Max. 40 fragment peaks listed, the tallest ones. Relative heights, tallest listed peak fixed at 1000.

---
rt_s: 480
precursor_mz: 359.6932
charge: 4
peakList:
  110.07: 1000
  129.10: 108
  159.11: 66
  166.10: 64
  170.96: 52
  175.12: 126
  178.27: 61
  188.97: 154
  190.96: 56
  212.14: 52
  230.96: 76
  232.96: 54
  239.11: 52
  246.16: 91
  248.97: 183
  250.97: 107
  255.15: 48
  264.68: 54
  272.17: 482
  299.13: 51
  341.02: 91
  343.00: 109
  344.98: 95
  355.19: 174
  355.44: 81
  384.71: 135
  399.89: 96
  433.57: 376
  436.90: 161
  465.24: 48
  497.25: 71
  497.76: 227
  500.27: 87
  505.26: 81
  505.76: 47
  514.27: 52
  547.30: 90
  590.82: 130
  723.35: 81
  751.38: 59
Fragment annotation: [(175.12, "y1+"), (272.17, "y2+"), (384.71, "y7++"), (399.89, "y11+++"), (433.57, "y12+++"), (239.11, "b2+"), (255.15, "y2-NH3+"), (751.38, "y7-NH3+"), (497.76, "y9-NH3++"), (547.30, "y10-NH3++"), (590.82, "y11-NH3++"), (355.19, "prec-H2O++++"), (355.44, "prec-NH3++++"), (110.07, "immonium H")]
Suggested sequence: HTSVSRPGRGEPR
Match probability: 90%
Error: -0.2 ppm
Matched intensity: 59%
Bond coverage: 5 of 12
Source protein: HLA class I histocompatibility antigen, alpha chain E (HLA-E, P13747)
Location: 30-42

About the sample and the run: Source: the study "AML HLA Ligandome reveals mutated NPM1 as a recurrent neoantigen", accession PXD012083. Species sampled: Homo sapiens. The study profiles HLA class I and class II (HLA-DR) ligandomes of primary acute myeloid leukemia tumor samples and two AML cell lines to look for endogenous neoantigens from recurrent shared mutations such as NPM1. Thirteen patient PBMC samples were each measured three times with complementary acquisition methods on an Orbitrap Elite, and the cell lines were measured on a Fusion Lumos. Sample conditions: clinical group: acute myeloid leukemia; extract: HLA-bound peptides (immunoprecipitation). Keep in mind that nobody digested this sample with a protease before measuring it. Method used for fragmentation: HCD.